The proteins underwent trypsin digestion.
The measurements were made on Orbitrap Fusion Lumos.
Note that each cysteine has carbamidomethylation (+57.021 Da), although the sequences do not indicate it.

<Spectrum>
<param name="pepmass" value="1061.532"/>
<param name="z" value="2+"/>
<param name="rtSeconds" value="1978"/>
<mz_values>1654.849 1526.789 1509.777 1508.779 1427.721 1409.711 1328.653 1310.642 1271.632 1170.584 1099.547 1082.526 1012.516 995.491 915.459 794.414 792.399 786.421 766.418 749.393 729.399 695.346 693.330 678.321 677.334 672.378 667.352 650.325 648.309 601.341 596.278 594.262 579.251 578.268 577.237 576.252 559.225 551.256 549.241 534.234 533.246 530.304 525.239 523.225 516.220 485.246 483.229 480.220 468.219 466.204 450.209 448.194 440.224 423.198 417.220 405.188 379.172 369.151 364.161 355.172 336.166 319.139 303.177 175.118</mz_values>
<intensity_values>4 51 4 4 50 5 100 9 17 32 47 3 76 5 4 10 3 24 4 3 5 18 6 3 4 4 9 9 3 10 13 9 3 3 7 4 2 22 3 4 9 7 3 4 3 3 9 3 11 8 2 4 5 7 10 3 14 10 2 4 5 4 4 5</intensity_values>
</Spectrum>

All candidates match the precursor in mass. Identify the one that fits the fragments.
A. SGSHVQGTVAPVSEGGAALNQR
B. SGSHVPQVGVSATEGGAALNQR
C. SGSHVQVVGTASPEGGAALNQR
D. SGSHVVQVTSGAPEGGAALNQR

Best fit: C

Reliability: firm, 99%
Fragment matches:
  175.118 y1+
  303.177 y2+
  369.151 b4+
  417.220 y3+
  440.224 a5+
  450.209 b5-H2O+
  468.219 b5+
  530.304 y4+
  578.268 b6-H2O+
  579.251 b6-NH3+
  596.278 b6+
  601.341 y5+
  667.352 a7+
  672.378 y6+
  677.334 b7-H2O+
  678.321 b7-NH3+
  695.346 b7+
  729.399 y7+
  766.418 a8+
  786.421 y8+
  794.414 b8+
  915.459 y9+
  995.491 y10-NH3+
  1012.516 y10+
  1082.526 y11-NH3+
  1099.547 y11+
  1170.584 y12+
  1271.632 y13+
  1310.642 y14-H2O+
  1328.653 y14+
  1409.711 y15-H2O+
  1427.721 y15+
  1508.779 y16-H2O+
  1509.777 y16-H2O+ 13C
  1526.789 y16+
  1654.849 y17+